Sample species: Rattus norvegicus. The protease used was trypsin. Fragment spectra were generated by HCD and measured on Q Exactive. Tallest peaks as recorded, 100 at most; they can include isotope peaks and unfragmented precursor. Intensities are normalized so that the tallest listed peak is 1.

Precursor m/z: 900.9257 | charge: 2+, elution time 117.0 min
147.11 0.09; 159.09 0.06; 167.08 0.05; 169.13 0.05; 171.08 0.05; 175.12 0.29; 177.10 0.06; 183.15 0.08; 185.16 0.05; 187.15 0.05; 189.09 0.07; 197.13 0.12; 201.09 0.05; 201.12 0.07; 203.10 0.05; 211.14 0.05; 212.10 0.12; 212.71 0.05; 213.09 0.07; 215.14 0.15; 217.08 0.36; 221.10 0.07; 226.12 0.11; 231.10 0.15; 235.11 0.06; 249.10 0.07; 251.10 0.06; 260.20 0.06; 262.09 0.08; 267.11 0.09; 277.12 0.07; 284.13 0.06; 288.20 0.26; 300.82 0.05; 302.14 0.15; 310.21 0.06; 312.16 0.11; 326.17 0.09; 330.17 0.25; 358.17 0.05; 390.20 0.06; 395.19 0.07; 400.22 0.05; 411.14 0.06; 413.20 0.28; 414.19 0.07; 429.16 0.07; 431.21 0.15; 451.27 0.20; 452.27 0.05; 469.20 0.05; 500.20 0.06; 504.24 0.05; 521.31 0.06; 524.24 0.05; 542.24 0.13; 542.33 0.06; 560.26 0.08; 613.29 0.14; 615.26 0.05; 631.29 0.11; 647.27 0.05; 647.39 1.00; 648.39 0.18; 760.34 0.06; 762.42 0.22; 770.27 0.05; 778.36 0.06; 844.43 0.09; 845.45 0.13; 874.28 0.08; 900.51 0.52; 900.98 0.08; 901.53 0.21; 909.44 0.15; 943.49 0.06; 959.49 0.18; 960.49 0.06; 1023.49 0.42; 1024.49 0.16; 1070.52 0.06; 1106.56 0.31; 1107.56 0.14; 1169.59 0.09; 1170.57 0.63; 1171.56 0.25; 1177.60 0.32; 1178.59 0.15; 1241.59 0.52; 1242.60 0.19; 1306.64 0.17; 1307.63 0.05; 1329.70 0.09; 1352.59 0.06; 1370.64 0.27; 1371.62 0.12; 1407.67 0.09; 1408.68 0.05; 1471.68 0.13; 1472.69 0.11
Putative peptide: TDLTEAFNM[Oxidation]DPVYLR
ID confidence: 0.99
Modifications: oxidation on M9 | Elemental formula: C79H121N19O27S | Mass error: -1.8 ppm | Cleavages seen: 12 of 14 | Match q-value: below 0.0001 | Measured neutral mass: 1799.837 Da | Order not fixed by the main ion series: T1-D2, P11-V12
What each peak is:
- 647.39: y5
- 1170.57: y9
- 1241.59: y10
- 1023.49: y8
- 217.08: b2
- 1177.60: y10-CH4SO
- 1106.56: y9-CH4SO
- 175.12: y1
- 413.20: b4-H2O
- 1370.64: y11
- 288.20: y2
- 330.17: b3
- 1171.56: y9 M+1
- 762.42: y6
- 451.27: y3
- 1242.60: y10 M+1
- 959.49: y8-CH4SO
- 648.39: y5 M+1
- 1306.64: y11-CH4SO
- 1024.49: y8 M+1
- 215.14: int. LT
- 1178.59: y10-CH4SO M+1
- 302.14: int. TEA
- 431.21: b4
- 231.10: int. TE
- 909.44: y7
- 1107.56: y9-CH4SO M+1
- 613.29: b6-H2O
- 1471.68: y12
- 845.45: y7-CH4SO
- 542.24: b5-H2O
- 197.13: int. PV
- 631.29: b6
- 312.16: b3-H2O
- 1472.69: y12 M+1
- 262.09: int. NM[Oxidation]
- 560.26: b5
- 213.09: int. DP
- 189.09: a2
- 778.36: b7
- 960.49: y8-CH4SO M+1
- 760.34: b7-H2O
- 201.09: int. EA
- 452.27: y3 M+1
- 187.15: int. LT-CO
- 1307.63: y11-CH4SO M+1
- 203.10: int. TE-CO
- 169.13: int. PV-CO